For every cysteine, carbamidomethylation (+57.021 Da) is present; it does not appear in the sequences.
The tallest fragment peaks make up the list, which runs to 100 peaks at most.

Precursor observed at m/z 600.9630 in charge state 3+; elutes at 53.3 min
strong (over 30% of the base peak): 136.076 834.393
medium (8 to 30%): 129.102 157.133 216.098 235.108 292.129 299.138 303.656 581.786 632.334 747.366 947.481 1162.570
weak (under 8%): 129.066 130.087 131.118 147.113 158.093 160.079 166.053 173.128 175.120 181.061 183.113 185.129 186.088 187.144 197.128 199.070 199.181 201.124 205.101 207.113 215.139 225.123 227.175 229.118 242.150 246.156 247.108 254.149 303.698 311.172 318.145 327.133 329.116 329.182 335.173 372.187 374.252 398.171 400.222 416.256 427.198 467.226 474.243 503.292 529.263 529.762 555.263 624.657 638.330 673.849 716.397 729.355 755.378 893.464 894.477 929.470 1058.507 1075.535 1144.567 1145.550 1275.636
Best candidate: GAYYAISQLSDEEKAR
P(correct): 0.99
Runners-up: nothing close
Monoisotopic mass: 1799.8690 Da; Mass error: -1.0 ppm; Cleavages seen: 14 of 15; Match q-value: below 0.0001; Protein match: L-threonine dehydratase (ilvA, A0AAX1K1M0); Order taken from the database: G1-A2
Assigned peaks: 136.08 = Y immonium, 834.39 = y_7, 947.48 = y_8, 1162.57 = y_10, 299.14 = int. YY-CO, 581.79 = y_10++, 216.10 = int. SQ, 747.37 = y_6, 235.11 = int. AY, 292.13 = b_3, 632.33 = y_5, 157.13 = int. AI-CO, 327.13 = int. YY, 207.11 = int. AY-CO, 1075.54 = y_9, 529.76 = y_9-NH3++, 185.13 = int. AI, 673.85 = y_12++, 242.15 = int. QL, 398.17 = int. AYY, 129.07 = b_2, 638.33 = y_11++, 329.18 = int. ISQ, 201.12 = int. IS, 503.29 = y_4, 1058.51 = y_9-NH3, 175.12 = y_1, 374.25 = y_3, 529.26 = y_9-H2O++, 1275.64 = y_11, 474.24 = y_8++, 246.16 = y_2, 929.47 = y_8-H2O, 158.09 = y_1-NH3, 311.17 = int. ISQ-H2O, 755.38 = y_13++, 1144.57 = y_10-H2O, 173.13 = int. IS-CO, 1145.55 = y_10-NH3, 729.36 = y_6-H2O, 183.11 = int. IS-H2O

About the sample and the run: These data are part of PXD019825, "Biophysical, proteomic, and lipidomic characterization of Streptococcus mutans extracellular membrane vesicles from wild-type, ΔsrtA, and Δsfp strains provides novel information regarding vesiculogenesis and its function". Material from Streptococcus mutans serotype C was analysed. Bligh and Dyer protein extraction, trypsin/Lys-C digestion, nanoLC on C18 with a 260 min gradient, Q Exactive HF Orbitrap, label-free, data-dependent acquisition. Recorded for this sample: material: cytoplasmic membrane; medium: Terleckyj defined medium; genotype: wild type. Enzymatic digestion was performed using trypsin. Acquisition instrument: Q Exactive HF.